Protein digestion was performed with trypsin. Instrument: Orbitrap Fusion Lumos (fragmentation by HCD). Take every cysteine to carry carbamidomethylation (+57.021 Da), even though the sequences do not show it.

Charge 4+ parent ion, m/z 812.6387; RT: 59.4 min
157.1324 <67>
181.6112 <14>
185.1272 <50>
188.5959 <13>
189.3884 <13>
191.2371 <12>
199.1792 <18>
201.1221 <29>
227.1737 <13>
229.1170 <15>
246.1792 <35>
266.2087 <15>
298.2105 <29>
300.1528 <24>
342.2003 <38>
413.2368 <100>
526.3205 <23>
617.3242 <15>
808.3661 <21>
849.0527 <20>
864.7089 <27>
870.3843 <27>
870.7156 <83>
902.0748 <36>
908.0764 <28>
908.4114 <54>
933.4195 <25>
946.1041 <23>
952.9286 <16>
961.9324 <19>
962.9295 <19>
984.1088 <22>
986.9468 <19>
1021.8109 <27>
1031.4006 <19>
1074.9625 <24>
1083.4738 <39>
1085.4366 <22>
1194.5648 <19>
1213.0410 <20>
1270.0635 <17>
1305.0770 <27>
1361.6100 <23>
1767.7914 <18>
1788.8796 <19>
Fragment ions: 246.1792 [y2 +VK]; 1194.5648 [y10]; 933.4195 [y16(2+)]; 961.9324 [y17(2+) +G]; 1083.4738 [y19(2+) +EN]; 808.3661 [y21(3+) +EK]; 1305.0770 [y23(2+) +AD]; 870.3843 [y23(3+)]; 1361.6100 [y24(2+) +L]; 908.0764 [y24(3+)]; 984.1088 [y26(3+) +DI]; 1021.8109 [y27(3+) +L]; 185.1272 [b2 +AL]; 298.2105 [b3 +L]; 413.2368 [b4 +D]; 526.3205 [b5 +I]; 952.9286 [y17-18(2+)]; 1074.9625 [y19-17(2+)]; 157.1324 [a2]; 199.1792 [int(LL-28)]; 201.1221 [int(SI)]; 227.1737 [int(LL)]; 229.1170 [int(LD)]; 300.1528 [int(LAD)]; 342.2003 [int(LLD)]; 870.7156 [y23(3+) 13C]; 908.4114 [y24(3+) 13C]
Match: ALLDILADEKENGPEDTTQDDDM(+15.99)KQSIVK, probability 0.90
PTMs: oxidation on M23 | Elemental formula: C135H223N35O55S | Theoretical neutral mass: 3246.5449 Da | Error: -5.9 ppm | Bonds covered: 11 of 28 | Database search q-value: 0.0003 | Order not fixed by the main ion series: A1-L2, A7-D8, E9-K10, E11-N12, P14-Q19, D20-I27, V28-K29